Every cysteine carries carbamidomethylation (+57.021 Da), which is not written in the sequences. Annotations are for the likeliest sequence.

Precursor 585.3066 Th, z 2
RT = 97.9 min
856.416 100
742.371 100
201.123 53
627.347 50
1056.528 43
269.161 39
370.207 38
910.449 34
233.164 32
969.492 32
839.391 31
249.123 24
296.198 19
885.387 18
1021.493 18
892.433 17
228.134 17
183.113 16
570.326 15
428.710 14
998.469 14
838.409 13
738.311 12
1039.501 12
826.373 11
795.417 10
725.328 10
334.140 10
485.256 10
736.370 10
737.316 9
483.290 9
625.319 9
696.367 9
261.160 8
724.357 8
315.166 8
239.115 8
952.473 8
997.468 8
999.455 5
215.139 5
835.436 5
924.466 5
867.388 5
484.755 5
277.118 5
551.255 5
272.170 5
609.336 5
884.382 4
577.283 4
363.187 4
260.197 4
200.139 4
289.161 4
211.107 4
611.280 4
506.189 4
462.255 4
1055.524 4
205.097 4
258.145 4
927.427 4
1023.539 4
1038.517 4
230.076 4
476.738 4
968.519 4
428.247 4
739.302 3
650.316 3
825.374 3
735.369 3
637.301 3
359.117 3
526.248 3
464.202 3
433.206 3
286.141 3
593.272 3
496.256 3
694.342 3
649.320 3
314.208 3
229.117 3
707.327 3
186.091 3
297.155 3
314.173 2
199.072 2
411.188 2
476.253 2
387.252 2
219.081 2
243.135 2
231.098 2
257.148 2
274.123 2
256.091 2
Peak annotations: [(856.416, "y8"), (742.371, "y7"), (201.123, "b2"), (627.347, "y6"), (1056.528, "y10"), (269.161, "y2"), (370.207, "y3"), (969.492, "y9"), (839.391, "y8-NH3"), (296.198, "b3-H2O"), (1021.493, "b10-NH3"), (228.134, "internal LN"), (183.113, "b2-H2O"), (570.326, "y5"), (428.710, "y8++"), (838.409, "y8-H2O"), (1039.501, "y10-NH3"), (485.256, "y9++"), (483.290, "y4"), (724.357, "y7-H2O"), (315.166, "internal SLN"), (239.115, "internal TH"), (952.473, "y9-NH3"), (215.139, "internal IT"), (609.336, "y6-H2O"), (200.139, "internal LN-CO"), (258.145, "internal GSI"), (1038.517, "b10"), (230.076, "internal NN[+0.9840]"), (476.738, "y9-NH3++"), (428.247, "b4"), (526.248, "b5-NH3"), (314.208, "b3"), (297.155, "internal SLN-H2O"), (314.173, "y6++"), (476.253, "y9-H2O++")]
What it could be:
1. LSLNN[+0.9840]GSITHL (prob. 0.90)
Precursor mass error: -8.7 ppm
Intensity explained: 63%
Bonds covered: 10 of 10
Source protein: Serine/threonine-protein phosphatase PGAM5, mitochondrial (PGAM5, Q96HS1)
Residues: 252-262

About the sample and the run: In terms of species, the sample is from Homo sapiens. The peptide ions were fragmented by HCD.